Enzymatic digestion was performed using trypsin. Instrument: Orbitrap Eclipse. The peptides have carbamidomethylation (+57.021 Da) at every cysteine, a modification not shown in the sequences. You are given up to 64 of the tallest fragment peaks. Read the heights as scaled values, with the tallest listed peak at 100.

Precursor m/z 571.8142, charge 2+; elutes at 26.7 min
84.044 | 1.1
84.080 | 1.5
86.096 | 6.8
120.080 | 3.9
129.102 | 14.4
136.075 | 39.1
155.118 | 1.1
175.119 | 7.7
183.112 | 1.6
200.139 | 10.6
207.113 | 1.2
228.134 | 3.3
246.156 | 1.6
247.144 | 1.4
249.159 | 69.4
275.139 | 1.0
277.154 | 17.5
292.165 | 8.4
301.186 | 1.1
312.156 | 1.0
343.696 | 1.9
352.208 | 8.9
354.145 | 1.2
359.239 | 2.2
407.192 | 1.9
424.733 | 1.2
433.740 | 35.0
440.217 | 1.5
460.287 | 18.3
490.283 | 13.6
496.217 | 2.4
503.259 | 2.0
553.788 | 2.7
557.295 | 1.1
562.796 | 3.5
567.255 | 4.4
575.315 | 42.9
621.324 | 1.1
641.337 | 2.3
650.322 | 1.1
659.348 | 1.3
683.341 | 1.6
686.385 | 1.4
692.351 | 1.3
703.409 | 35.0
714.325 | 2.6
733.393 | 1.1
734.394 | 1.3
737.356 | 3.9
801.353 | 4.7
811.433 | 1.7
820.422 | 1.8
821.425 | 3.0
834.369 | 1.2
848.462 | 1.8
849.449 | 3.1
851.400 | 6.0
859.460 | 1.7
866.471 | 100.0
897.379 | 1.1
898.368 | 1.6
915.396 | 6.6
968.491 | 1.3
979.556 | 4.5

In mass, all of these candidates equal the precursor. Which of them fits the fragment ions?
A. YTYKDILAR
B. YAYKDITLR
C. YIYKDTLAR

It's C: YIYKDTLAR.

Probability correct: 99%
Ion assignments:
imm(K-NH3)	84.080
imm(L/I)	86.096
imm(Y)	136.075
y1	175.119
y2	246.156
a2	249.159
b2	277.154
internal YK	292.165
y6-NH3++	343.696
y6++	352.208
y3	359.239
internal YKD	407.192
y7-H2O++	424.733
y7++	433.740
b3	440.217
y4	460.287
y8++	490.283
y5	575.315
b5	683.341
y6-NH3	686.385
y6	703.409
y7-H2O	848.462
y7-NH3	849.449
y7	866.471
y8	979.556